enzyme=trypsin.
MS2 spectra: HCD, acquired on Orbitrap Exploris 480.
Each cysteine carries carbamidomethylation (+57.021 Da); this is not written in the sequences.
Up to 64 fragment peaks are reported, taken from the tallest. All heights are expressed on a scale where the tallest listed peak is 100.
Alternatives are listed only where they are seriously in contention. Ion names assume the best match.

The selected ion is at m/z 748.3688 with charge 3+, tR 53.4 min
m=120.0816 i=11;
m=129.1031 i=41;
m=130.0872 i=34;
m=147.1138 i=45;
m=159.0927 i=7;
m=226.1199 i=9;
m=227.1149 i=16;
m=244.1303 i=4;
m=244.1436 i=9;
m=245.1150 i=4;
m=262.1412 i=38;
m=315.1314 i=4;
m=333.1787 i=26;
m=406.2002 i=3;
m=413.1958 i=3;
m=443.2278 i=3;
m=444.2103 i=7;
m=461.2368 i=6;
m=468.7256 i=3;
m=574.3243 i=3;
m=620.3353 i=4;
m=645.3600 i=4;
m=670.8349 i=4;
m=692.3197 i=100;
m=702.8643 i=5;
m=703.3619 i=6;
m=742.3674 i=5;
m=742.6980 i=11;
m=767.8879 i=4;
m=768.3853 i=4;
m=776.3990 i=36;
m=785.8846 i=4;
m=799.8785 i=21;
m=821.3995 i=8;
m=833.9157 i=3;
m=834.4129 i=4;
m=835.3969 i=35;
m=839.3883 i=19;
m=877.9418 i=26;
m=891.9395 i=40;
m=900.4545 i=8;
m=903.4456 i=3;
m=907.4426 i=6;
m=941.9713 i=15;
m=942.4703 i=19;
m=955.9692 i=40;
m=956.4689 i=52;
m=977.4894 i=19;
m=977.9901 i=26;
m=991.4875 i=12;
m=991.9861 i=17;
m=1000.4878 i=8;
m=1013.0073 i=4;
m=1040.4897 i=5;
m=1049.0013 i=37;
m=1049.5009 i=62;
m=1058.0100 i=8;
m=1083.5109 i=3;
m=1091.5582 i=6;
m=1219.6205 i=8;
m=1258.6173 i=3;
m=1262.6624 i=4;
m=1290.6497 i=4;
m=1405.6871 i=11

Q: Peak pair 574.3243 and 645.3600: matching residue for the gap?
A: The match is alanine (A): gap 71.0357, residue mass 71.0371.

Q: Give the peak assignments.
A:
  147.1138 y1 +K
  262.1412 y2 +D
  333.1787 y3 +A
  461.2368 y4 +Q
  574.3243 y5 +L
  645.3600 y6 +A
  903.4456 y8 +EE
  702.8643 y12++
  776.3990 y13++ +F
  833.9157 y14++ +D
  907.4426 y15++ +F
  1000.4878 y16++ +W
  244.1436 b2 +SR
  692.3197 b5 +WFD
  839.3883 b6 +F
  468.7256 b7++ +P
  1083.5109 b8 +F
  670.8349 b10++ +TR
  799.8785 b12++ +EE
  835.3969 b13++ +A
  891.9395 b14++ +L
  955.9692 b15++ +Q
  991.4875 b16++ +A
  1049.0013 b17++ +D
  129.1031 y1-H2O
  130.0872 y1-NH3
  244.1303 y2-H2O
  245.1150 y2-NH3
  443.2278 y4-H2O
  444.2103 y4-NH3
  1290.6497 y11-NH3
  767.8879 y13-NH3++
  227.1149 b2-NH3
  413.1958 b3-NH3
  1040.4897 b17-NH3++
  742.3674 p-H2O+++
  742.6980 p-NH3+++
  315.1314 QAD internal
  120.0816 immonium F
  159.0927 immonium W
  703.3619 y12++ isotope
  768.3853 y13-NH3++ isotope
  834.4129 y14++ isotope
  956.4689 b15++ isotope
  991.9861 b16++ isotope
  1049.5009 b17++ isotope

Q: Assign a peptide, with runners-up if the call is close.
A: SRWFDFPFTREEALQADK
Probability correct: 0.99

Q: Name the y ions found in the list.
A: y1, y2, y3, y4, y5, y6, y8, y12, y13, y14, y15 and y16.

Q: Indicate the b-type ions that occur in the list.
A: b2, b5, b6, b7, b8, b10, b12, b13, b14, b15, b16 and b17.

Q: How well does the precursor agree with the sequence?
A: Error in ppm: +1.7 (calculated m/z 748.3675).

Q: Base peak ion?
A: The m/z 692.3197 peak is b5, meaning the first 5 residues (SRWFD), charge 1+.